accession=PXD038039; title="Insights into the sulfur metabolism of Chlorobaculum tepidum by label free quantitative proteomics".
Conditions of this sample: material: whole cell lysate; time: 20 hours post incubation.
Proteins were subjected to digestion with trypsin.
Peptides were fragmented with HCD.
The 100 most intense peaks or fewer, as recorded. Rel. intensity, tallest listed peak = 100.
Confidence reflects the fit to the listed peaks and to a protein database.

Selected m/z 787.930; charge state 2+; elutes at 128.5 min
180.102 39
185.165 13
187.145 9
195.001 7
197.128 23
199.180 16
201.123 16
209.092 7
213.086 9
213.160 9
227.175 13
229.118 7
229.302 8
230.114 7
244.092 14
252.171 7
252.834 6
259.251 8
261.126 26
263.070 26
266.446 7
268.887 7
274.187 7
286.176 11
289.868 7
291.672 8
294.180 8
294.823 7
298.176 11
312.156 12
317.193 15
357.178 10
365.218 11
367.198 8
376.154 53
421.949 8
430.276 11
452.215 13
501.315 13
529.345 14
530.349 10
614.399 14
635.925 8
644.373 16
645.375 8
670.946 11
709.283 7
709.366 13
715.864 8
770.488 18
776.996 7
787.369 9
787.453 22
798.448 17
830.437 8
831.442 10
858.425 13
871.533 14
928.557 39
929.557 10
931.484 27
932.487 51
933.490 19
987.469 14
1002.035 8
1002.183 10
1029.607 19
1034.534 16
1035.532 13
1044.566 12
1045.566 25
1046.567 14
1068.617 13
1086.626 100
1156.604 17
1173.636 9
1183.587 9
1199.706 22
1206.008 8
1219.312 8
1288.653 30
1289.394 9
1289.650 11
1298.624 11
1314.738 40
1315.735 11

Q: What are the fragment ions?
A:
- 197.128: b2-CH4SO+
- 261.126: b2+
- 312.156: b3-CH4SO+
- 317.193: y3+
- 376.154: b3+
- 430.276: y4+
- 501.315: y5+
- 614.399: y6+
- 770.488: y8+
- 871.533: y9+
- 928.557: y10+
- 929.557: y10+ 13C
- 1029.607: y11+
- 1068.617: y12-H2O+
- 1086.626: y12+
- 1199.706: y13+
- 1314.738: y14+
- 1315.735: y14+ 13C

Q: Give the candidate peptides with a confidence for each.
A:
  IM[+15.9949]DIGTGTGVLAIAAR - secure, 99%
Likely interfering peptide: TALDQITADDILQR [z=2] - b3+ 286.176, y4+ 529.345, y5+ 644.373, y7+ 830.437, y8+ 931.484, y9+ 1044.566